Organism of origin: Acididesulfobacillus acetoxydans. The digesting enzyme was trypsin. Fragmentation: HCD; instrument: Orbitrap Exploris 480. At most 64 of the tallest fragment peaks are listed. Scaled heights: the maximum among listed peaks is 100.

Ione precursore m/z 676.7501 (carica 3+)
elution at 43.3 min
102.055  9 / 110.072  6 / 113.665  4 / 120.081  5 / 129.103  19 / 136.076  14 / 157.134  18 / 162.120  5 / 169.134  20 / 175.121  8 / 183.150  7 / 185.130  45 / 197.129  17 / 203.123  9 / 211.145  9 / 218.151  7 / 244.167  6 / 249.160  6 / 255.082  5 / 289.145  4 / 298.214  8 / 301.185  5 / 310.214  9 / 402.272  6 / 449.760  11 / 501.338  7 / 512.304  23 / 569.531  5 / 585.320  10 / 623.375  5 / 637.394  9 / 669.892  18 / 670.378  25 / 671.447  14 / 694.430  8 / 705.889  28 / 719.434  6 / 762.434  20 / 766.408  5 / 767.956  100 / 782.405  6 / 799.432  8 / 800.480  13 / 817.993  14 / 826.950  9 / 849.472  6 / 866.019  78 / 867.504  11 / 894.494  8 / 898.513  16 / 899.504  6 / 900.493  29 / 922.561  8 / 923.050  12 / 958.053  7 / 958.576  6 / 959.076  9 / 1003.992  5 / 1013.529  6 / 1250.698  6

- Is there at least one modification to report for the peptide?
  No modifications to list.

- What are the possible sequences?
    IALPVPVLVLDVPEEIRR: high, 99%

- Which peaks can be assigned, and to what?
  102.055 [immonium E], 157.134 [a2], 169.134 [int PV-28], 175.121 [y1], 183.150 [int LP-28], 185.130 [b2], 197.129 [int PV], 211.145 [int LP], 298.214 [b3], 310.214 [int LPV], 449.760 [y7(2+)], 637.394 [int PVLVLD], 669.892 [y11(2+)], 719.434 [y12(2+)], 767.956 [y13(2+)], 782.405 [y6-17], 799.432 [y6], 866.019 [y15(2+)], 898.513 [y7], 922.561 [y16(2+)], 1013.529 [y8]

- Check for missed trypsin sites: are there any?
  1 found, after R17.